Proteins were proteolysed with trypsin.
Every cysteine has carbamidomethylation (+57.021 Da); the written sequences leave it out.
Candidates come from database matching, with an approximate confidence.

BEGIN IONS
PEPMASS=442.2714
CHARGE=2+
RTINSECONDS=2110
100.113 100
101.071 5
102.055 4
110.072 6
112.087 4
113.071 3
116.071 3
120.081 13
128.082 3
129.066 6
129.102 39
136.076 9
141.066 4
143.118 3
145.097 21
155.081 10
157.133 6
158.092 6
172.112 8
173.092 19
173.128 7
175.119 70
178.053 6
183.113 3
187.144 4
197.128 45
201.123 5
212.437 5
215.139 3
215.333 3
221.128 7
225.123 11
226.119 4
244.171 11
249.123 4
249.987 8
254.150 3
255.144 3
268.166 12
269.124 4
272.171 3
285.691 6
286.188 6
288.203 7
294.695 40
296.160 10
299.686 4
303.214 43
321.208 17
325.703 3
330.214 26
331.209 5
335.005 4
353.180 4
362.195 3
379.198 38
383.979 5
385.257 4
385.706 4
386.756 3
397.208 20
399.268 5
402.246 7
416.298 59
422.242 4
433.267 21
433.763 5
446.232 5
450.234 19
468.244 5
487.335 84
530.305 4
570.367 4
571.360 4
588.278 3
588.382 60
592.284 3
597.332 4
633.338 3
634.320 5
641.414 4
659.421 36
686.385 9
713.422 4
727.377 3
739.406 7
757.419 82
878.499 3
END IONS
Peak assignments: y1 +R 175.119 | y2 +K 303.214 | y3 +I 416.298 | y4 +A 487.335 | y4++ 244.171 | y5 +T 588.382 | y5++ 294.695 | y6 +A 659.421 | y6++ 330.214 | y7++ +L 386.756 | b2 +(pyro)-QL 225.123 | b3 +A 296.160 | b4 +T 397.208 | b5 +A 468.244 | y1-NH3 158.092 | y2-NH3 286.188 | y3-NH3 399.268 | y5-H2O 570.367 | y5-NH3 571.360 | y5-H2O++ 285.691 | y6-H2O 641.414 | y6-H2O++ 321.208 | b4-H2O 379.198 | b5-H2O 450.234 | a2 197.128 | a3 268.166 | prec-H2O++ 433.267 | internal AT-CO 145.097 | internal AT-H2O 155.081 | internal AT 173.092 | immonium Q 101.071 | immonium R-NH3 112.087
Candidates, best first:
- (pyro)-QLATAIKR | confident, 99%
Modified residues: cyclisation to pyroglutamate on the N-terminus
Elemental formula: C39H70N12O11
Precursor mass error: -0.5 ppm
Explained intensity: 61%
Bond coverage: 7 of 7
Observed mass: 882.528 Da
Residues whose order the peaks leave open: none